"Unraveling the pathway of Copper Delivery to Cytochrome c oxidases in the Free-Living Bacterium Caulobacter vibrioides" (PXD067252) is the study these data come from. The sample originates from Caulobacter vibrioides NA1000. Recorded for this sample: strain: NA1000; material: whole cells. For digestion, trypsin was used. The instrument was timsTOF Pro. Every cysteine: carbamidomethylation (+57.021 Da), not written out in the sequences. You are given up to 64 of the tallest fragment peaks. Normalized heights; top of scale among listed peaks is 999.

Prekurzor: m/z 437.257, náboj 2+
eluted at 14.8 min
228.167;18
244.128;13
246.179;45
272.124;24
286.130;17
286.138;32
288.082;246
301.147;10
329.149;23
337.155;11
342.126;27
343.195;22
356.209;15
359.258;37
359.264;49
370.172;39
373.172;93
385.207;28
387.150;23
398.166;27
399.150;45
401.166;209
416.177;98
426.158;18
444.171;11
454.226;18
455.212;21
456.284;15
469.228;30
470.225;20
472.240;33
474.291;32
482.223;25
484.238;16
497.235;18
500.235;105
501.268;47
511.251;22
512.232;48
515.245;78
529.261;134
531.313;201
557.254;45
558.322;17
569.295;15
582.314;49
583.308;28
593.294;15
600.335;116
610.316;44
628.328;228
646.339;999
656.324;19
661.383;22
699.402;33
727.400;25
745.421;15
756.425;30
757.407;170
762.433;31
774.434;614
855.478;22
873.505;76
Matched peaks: 246.179 y2, 359.264 y3, 474.291 y4, 531.313 y5, 646.339 y6, 774.434 y7, 228.167 b2, 343.195 b3, 515.245 b5, 628.328 b6, 727.400 b7, 456.284 y4-H2O, 756.425 y7-H2O, 757.407 y7-NH3, 497.235 b5-H2O, 610.316 b6-H2O, 600.335 a6, 699.402 a7, 873.505 parent, 244.128 int(KD), 286.138 int(GDL), 288.082 int(DGD), 301.147 int(KDG), 385.207 int(GDLV), 401.166 int(DGDL), 416.177 int(KDGD)
Ranking:
  VKDGDLVK (99%)
Modifications: none; Molecular formula: C38H68N10O13; Calculated mass: 872.4967 Da; Backbone bonds with an ion: 7 of 7; Protein's organism: Caulobacter vibrioides; Neutral mass: 872.499 Da; Order taken from the database: none